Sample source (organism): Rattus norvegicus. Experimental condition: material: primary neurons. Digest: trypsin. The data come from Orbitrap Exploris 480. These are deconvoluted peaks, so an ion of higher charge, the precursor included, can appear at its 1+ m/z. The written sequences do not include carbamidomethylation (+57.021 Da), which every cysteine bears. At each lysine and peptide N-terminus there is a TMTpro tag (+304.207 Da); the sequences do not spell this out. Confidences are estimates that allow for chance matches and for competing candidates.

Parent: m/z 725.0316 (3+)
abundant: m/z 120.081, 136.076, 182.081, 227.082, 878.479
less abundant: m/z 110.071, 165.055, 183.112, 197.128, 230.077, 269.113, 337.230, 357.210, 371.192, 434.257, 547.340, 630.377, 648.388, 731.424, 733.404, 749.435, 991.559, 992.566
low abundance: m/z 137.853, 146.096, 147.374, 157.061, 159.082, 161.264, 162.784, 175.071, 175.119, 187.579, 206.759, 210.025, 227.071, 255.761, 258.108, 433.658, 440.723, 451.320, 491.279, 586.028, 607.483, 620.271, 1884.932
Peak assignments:
182.081	y1 +Y
269.113	y2 +S
434.257	b1 +E
547.340	b2 +L
648.388	b3 +T
749.435	b4 +T
878.479	b5 +E
991.559	b6 +I
630.377	b3-H2O
731.424	b4-H2O
157.061	SS-H2O internal
175.071	SS internal
230.077	DN internal
258.108	EQ internal
371.192	IEQ internal
136.076	immonium Y
Potential peptides:
#1 ELTTEIDNNIEQISSY 99%
Elemental formula: C87[13C]7H150N20[15N]2O36
Bonds covered: 8 of 15
Protein: Keratin, type I cytoskeletal 10 (KRT10, P13645)
Species: Homo sapiens
Termini: one end was not made by the enzyme
Stretches of unproven order: D7-S14